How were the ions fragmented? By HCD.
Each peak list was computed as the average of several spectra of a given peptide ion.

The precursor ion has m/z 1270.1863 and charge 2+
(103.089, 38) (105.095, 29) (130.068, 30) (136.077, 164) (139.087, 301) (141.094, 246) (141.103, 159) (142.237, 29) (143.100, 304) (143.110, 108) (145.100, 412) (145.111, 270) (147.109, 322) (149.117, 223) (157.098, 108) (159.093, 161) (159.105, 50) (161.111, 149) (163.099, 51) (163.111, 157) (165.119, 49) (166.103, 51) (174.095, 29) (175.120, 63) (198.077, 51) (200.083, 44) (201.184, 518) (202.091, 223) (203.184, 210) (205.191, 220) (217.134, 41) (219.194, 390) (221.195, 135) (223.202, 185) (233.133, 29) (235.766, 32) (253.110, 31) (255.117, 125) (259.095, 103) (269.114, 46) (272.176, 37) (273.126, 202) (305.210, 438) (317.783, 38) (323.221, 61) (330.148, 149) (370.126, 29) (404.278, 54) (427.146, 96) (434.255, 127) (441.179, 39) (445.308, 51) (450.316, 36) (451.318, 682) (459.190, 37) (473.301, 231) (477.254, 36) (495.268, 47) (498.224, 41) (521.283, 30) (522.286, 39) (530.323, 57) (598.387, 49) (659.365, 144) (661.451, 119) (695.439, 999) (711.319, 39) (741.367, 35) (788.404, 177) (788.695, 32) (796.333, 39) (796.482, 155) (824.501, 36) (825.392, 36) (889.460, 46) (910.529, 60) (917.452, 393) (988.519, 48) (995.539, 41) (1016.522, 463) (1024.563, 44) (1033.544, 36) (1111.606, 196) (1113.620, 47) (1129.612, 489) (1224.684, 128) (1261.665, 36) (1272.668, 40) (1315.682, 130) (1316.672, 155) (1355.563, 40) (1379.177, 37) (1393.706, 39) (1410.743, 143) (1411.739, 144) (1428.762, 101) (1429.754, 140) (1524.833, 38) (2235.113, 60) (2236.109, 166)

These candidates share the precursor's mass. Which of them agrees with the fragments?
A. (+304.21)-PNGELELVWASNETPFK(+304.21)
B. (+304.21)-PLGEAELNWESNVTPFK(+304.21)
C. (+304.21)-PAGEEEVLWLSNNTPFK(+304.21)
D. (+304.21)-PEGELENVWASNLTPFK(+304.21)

Choice C ((+304.21)-PAGEEEVLWLSNNTPFK(+304.21)).

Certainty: 99%
Assigned peaks:
m/z 159.093: immonium W
m/z 305.210: whole tag
m/z 445.308: a2
m/z 451.318: y1
m/z 473.301: b2
m/z 530.323: b3
m/z 598.387: y2
m/z 659.365: b4
m/z 695.439: y3
m/z 788.404: b5
m/z 796.482: y4
m/z 889.460: a6
m/z 910.529: y5
m/z 917.452: b6
m/z 988.519: a7
m/z 1016.522: b7
m/z 1024.563: y6
m/z 1111.606: y7
m/z 1129.612: b8
m/z 1224.684: y8
m/z 1261.665: prec-17(2+)
m/z 1315.682: b9
m/z 1316.672: b9 M+1
m/z 1428.762: b10
m/z 1429.754: b10 M+1